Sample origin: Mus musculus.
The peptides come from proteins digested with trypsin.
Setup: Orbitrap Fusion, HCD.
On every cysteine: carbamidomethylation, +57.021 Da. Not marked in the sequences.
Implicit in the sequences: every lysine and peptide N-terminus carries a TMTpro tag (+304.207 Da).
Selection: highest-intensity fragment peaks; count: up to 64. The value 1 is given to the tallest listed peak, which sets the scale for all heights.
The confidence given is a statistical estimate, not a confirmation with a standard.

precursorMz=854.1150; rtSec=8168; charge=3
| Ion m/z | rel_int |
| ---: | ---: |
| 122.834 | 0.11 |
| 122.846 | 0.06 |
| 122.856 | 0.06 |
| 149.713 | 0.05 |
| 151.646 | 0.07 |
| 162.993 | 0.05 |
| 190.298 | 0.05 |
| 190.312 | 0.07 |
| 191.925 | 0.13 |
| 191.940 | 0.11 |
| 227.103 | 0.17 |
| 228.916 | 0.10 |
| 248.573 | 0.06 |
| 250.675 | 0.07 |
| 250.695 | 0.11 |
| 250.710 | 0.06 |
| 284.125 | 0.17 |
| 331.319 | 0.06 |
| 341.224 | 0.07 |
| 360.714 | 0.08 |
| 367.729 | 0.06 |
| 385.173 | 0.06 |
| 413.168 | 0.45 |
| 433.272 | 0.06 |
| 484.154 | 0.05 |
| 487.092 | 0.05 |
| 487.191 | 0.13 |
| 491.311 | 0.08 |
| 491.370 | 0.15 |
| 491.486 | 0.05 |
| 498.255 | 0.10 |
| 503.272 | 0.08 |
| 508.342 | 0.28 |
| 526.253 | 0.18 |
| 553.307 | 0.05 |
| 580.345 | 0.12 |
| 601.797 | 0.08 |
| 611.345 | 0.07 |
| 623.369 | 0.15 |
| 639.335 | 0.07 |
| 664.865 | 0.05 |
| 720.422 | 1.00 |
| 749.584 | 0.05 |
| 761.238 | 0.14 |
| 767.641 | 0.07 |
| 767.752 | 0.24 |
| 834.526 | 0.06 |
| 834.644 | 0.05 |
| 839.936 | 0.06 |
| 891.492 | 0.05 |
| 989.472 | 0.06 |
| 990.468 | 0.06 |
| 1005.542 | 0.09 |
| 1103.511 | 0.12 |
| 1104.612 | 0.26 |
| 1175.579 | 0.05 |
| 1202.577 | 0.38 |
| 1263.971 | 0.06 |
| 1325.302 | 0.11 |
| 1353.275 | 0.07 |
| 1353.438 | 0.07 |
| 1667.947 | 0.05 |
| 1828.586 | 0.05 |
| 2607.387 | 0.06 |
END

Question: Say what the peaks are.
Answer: 508.34 y2+ +GK | 623.37 y3+ +D | 720.42 y4+ +P | 360.71 y4++ | 433.27 b1+ +Q | 580.35 b2+ +F | 989.47 b5+ +S(+79.97)LE | 1103.51 b6+ +N | 1202.58 b7+ +V | 491.31 y2-NH3+ | 891.49 b5-H3PO4+ | 1005.54 b6-H3PO4+ | 284.13 internal PEG | 413.17 internal PEGE | 526.25 internal PEGEL | 639.34 internal PEGELL | 990.47 b5+ 13C

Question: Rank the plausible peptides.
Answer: QFS(+79.97)LENVPEGELLPDGK
Est. probability: 0.99

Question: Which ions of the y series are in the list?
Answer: y2, y3 and y4.

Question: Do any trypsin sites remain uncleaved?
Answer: No missed sites.

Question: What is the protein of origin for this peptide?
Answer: NEDD4-binding protein 1 (N4bp1, Q6A037), residues 297 to 313.